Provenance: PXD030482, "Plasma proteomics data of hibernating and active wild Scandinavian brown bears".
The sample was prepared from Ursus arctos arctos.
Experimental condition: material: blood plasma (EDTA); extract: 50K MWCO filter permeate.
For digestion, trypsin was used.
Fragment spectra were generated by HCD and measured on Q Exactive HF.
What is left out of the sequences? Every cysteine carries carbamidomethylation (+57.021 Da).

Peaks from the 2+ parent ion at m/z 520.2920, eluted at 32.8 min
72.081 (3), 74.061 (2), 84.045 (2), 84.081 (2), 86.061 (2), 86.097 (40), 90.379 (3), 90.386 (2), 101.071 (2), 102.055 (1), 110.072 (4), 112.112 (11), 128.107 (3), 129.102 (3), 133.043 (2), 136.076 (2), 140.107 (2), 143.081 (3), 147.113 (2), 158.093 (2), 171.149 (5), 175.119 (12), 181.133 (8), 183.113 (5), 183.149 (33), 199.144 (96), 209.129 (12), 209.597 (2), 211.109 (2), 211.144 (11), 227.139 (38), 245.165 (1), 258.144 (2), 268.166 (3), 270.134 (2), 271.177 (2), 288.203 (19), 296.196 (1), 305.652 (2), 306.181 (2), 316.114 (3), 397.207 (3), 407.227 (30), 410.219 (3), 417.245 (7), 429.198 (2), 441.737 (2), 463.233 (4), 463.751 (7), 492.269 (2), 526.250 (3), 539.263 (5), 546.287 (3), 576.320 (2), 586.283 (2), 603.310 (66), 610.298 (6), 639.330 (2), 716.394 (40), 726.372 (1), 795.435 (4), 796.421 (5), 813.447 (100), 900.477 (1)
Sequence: (+26)-LSPLGEELR, probability 85% or another sequence or form, probability 15%
Error: -1.5 ppm
Share of listed intensity explained: 85%
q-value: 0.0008
Source protein: Apolipoprotein A-I (APOA1, A0A452S0P0)
Position in protein: 164-172
Interpreted peaks: 84.045 -> imm E-H2O, 86.097 -> imm L/I, 102.055 -> imm E, 112.112 -> a1, 140.107 -> b1, 158.093 -> y1-NH3, 175.119 -> y1, 183.149 -> int PL-CO, 199.144 -> a2, 209.129 -> b2-H2O, 211.144 -> int PL, 227.139 -> b2, 268.166 -> int PLG, 271.177 -> y2-NH3, 288.203 -> y2, 296.196 -> a3, 306.181 -> b3-H2O, 316.114 -> int GEE, 397.207 -> int PLGE, 407.227 -> y7++, 417.245 -> y3, 429.198 -> int LGEE, 441.737 -> y8-H2O++, 526.250 -> int PLGEE, 546.287 -> y4, 586.283 -> y5-NH3, 603.310 -> y5, 716.394 -> y6, 795.435 -> y7-H2O, 796.421 -> y7-NH3, 813.447 -> y7, 900.477 -> y8